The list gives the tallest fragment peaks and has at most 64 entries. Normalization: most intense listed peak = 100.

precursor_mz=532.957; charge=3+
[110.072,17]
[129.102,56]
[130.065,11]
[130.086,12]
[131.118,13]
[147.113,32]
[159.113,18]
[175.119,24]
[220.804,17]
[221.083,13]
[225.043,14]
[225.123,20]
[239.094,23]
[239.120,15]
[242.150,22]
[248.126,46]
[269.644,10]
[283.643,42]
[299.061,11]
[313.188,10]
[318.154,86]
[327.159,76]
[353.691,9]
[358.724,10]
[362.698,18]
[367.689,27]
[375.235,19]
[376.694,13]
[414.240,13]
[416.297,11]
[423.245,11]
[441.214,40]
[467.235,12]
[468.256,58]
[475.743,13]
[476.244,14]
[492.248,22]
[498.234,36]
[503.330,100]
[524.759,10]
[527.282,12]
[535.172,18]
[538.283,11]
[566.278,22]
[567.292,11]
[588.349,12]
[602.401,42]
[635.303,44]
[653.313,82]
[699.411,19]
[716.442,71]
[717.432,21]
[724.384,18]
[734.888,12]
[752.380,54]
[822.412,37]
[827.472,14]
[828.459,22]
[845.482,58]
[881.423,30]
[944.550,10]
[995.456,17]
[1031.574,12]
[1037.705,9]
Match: RHNSASVENVSLRK
Confidence in the match: confident, 99%
Alternatives: none found
PTMs: none; Calculated monoisotopic mass: 1595.8492 Da; Intensity explained: 70%; Bond coverage: 9 of 13; From protein: Insulin receptor substrate 2 (IRS2, Q9Y4H2)
Peak labels:
147.113 → y1
416.297 → y3
503.330 → y4
602.401 → y5
716.442 → y6
358.724 → y6++
845.482 → y7
423.245 → y7++
944.550 → y8
1031.574 → y9
248.126 → b4++
566.278 → b5
283.643 → b5++
653.313 → b6
327.159 → b6++
752.380 → b7
376.694 → b7++
881.423 → b8
441.214 → b8++
995.456 → b9
498.234 → b9++
129.102 → y1-H2O
130.086 → y1-NH3
699.411 → y6-NH3
827.472 → y7-H2O
828.459 → y7-NH3
414.240 → y7-H2O++
239.120 → b4-H2O++
635.303 → b6-H2O
318.154 → b6-H2O++
367.689 → b7-H2O++
538.283 → a5
724.384 → a7
527.282 → p-NH3+++
110.072 → H immonium

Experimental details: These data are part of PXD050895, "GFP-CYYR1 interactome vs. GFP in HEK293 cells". The sample was obtained from Homo sapiens. Enzyme used for proteolysis: trypsin. Fragmentation: HCD; instrument: Q Exactive HF-X.